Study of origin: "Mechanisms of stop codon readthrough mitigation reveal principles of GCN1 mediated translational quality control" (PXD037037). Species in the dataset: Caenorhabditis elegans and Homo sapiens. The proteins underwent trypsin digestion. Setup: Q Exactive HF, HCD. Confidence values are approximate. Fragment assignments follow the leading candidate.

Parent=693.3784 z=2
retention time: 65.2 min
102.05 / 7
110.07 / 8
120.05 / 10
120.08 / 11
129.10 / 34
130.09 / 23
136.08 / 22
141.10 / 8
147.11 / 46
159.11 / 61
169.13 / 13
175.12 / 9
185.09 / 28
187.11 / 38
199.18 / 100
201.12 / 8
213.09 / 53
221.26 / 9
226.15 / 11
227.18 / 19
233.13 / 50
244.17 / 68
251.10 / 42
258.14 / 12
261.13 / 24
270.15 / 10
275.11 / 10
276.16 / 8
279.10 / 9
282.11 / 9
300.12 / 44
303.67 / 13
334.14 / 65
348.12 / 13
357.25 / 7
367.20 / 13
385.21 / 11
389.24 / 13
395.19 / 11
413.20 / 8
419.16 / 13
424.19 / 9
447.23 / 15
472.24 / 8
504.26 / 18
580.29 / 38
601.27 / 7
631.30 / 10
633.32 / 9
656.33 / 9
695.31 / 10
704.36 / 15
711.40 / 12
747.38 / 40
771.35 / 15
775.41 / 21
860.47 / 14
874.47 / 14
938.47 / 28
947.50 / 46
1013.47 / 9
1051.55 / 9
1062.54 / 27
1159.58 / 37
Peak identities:
| m/z | ion |
|---|---|
| 147.11 | y(1) |
| 276.16 | y(2) |
| 389.24 | y(3) |
| 504.26 | y(4) |
| 747.38 | y(6) |
| 860.47 | y(7) |
| 947.50 | y(8) |
| 1062.54 | y(9) |
| 1159.58 | y(10) |
| 580.29 | y(10)++ |
| 227.18 | b(2) |
| 129.10 | y(1)-H2O |
| 130.09 | y(1)-NH3 |
| 258.14 | y(2)-H2O |
| 199.18 | a(2) |
| 282.11 | internal PDS-H2O |
| 300.12 | internal PDS |
| 413.20 | internal IPDS |
| 656.33 | internal PDSIGK[Carboxymethyl] |
| 102.05 | imm. E |
Sequence: LIPDSIGK[Carboxymethyl]DIEK (medium, 75%)
Observed mass: 1384.742 Da